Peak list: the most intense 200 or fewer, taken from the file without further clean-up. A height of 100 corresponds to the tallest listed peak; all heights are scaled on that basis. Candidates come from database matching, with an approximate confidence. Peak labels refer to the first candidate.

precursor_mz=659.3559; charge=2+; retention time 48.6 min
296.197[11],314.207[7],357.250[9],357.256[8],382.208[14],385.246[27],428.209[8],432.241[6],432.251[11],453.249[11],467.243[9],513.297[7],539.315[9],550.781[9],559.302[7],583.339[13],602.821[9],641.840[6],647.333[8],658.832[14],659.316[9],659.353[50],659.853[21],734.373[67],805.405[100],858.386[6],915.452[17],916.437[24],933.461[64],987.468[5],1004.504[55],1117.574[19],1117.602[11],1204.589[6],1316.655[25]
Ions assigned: b3-H2O (296.197), b3 (314.207), a4 (357.250), b4 (385.246), y4 (432.241), y9 2+ (467.243), b5 (513.297), y11-NH3 2+ (550.781), y11 2+ (559.302), y12 2+ (602.821), y6 (647.333), prec 2+ (659.353), prec 2+ M+1 (659.853), y7 (734.373), y8 (805.405), y9-H2O (915.452), y9-NH3 (916.437), y9 (933.461), y10-NH3 (987.468), y10 (1004.504), y11 (1117.574)
Sequence: LSLAQASSQGDLK (99%)
PTMs: none; Precursor error: +2.8 ppm; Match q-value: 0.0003; Observed mass: 1316.697 Da; Stretches of unproven order: S8-Q9, G10-K13

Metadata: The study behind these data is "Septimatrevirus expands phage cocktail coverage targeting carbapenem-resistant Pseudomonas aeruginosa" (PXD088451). Enzyme: trypsin. Acquisition instrument: timsTOF HT.